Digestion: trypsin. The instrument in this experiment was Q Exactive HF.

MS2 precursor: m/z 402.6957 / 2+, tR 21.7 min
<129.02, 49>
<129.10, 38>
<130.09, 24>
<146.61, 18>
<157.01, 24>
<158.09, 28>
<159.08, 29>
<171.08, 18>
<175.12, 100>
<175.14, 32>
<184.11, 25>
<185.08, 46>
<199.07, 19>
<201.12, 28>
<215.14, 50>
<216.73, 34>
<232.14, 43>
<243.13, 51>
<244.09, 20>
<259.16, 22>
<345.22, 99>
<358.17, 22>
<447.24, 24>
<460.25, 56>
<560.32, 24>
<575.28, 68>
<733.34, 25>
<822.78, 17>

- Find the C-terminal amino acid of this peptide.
  Arginine, R.

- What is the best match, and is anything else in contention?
  AGTDDLGR [0.99]

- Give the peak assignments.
  y1	175.12
y2	232.14
y3	345.22
y4	460.25
y5	575.28
y7	733.34
y1-NH3	158.09
y7-H2O²⁺	358.17
internal GT	159.08

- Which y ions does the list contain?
  y1, y2, y3, y4, y5 and y7.

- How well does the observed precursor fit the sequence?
  The error is -0.6 ppm, given a calculated m/z of 402.6959.

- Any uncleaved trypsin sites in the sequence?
  There are none.